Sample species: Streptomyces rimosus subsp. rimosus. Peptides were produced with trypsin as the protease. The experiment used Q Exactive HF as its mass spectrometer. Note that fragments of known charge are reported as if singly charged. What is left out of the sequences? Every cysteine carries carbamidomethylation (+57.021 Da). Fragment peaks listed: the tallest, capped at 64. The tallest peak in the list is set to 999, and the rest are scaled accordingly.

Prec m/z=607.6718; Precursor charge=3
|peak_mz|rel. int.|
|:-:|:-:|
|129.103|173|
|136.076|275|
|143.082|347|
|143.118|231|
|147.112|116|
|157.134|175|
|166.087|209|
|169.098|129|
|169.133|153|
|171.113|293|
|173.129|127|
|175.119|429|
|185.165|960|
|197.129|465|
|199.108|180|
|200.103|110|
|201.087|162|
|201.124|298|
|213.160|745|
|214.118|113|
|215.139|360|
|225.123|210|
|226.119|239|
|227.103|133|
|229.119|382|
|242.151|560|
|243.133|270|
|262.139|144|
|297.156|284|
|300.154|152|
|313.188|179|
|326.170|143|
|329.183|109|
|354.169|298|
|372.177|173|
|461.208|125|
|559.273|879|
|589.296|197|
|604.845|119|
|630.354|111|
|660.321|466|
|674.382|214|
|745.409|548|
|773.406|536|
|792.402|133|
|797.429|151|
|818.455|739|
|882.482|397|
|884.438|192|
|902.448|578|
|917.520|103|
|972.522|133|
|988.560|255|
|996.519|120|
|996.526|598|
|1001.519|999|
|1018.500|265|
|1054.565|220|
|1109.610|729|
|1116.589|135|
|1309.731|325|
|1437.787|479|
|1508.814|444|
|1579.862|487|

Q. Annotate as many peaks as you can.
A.
y1+ +R 175.12
y6+ 674.38
y8+ +HA 882.48
y9+ +N 996.52
y10+ +L 1109.61
y11++ +V 604.85
y12+ +T 1309.73
y14+ +GA 1437.79
y15+ +A 1508.81
y16+ +A 1579.86
b2+ +AA 143.08
b3+ +V 242.15
b4+ +A 313.19
y6-NH3++ 329.18
int. AAG 200.10
int. AEV 300.15

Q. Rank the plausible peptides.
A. AAVAAGATVLNHAEVTGLR, very strong, 99%

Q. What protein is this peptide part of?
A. Aerobic glycerol-3-phosphate dehydrogenase (glpD2, A0ABY3ZA67), residues 194 to 212.

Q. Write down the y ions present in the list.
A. y1, y6, y8, y9, y10, y11, y12, y14, y15 and y16.